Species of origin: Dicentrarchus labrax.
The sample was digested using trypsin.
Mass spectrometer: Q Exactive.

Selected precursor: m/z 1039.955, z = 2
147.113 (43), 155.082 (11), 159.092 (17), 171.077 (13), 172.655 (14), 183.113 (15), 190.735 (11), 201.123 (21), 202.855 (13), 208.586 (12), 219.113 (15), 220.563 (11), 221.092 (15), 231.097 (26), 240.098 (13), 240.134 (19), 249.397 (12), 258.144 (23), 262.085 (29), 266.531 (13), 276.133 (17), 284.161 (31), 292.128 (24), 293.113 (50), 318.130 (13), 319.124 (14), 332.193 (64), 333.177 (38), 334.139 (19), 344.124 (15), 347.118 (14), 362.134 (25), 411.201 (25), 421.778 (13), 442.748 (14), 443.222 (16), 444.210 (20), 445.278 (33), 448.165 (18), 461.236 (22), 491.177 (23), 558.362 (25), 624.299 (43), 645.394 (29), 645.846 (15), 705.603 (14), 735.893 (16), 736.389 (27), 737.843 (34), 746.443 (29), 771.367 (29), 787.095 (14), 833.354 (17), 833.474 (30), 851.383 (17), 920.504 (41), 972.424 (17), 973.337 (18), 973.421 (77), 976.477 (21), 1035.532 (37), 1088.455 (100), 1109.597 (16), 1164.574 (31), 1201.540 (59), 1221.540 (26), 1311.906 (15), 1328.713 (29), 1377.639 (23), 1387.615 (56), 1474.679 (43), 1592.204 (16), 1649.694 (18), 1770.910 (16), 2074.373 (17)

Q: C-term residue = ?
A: That is lysine (K).

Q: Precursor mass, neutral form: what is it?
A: Neutral mass = 2 × (m/z − 1.00728) = 2077.895 Da.

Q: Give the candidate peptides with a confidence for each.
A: LSTETC(cam)WIDSDFYQGEK, probability 0.99

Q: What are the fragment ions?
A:
y1	147.113
imm(W)	159.092
b2-H2O	183.113
b2	201.123
y2-H2O	258.144
b3-H2O	284.161
int STE	318.130
y3	333.177
y4-H2O	443.222
y4-NH3	444.210
int TC(cam)W	448.165
y4	461.236
y5	624.299
y6	771.367
y8	973.421
y9	1088.455
y10	1201.540
y11	1387.615

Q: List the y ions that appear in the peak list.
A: y1, y3, y4, y5, y6, y8, y9, y10 and y11.

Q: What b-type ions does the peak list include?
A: b2.

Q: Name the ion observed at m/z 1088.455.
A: What appears at m/z 1088.455 is y9, namely the last 9 residues (DSDFYQGEK), charge 1+.

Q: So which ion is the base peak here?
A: The peak at m/z 1088.455 comes from y9, that is, the last 9 residues (DSDFYQGEK), charge 1+.